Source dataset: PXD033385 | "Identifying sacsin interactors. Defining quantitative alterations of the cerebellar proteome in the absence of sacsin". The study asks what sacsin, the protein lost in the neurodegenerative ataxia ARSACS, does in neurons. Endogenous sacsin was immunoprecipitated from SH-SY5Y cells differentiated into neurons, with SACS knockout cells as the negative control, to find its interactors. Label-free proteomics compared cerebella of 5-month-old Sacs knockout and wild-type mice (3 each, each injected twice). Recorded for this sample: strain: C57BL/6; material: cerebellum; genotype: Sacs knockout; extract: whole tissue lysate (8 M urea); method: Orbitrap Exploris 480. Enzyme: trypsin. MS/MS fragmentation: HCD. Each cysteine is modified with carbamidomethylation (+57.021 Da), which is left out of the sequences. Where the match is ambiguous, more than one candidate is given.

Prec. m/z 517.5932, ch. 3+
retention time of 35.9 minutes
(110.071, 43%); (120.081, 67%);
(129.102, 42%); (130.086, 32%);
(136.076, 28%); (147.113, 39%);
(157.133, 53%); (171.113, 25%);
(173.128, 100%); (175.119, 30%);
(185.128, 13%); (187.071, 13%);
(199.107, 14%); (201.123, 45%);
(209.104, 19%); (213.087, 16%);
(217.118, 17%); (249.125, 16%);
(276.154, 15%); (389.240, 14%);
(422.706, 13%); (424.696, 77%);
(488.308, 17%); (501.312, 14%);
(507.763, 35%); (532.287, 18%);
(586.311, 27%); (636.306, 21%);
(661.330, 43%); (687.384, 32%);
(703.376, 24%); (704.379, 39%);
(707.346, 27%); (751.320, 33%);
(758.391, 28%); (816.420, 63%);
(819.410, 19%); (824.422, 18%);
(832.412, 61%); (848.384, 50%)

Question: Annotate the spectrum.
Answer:
- y1, 147.113
- y2, 276.154
- y3, 389.240
- y4, 488.308
- y6, 704.379
- y7, 819.410
- b4, 532.287
- b5, 661.330
- y1-H2O, 129.102
- y1-NH3, 130.086
- immonium F, 120.081

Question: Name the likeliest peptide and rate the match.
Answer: LRDFEADSEVIEK (0.99)

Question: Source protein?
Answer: Utrophin (Utrn, E9Q6R7, Mus musculus), residues 1018 to 1030.

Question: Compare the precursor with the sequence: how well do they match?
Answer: theoretical_mz=517.5947; error=-3.0 ppm.

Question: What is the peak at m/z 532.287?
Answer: The annotation at m/z 532.287 is b4, which stands for the first 4 residues (LRDF), charge 1+.

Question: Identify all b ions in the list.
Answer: b4 and b5.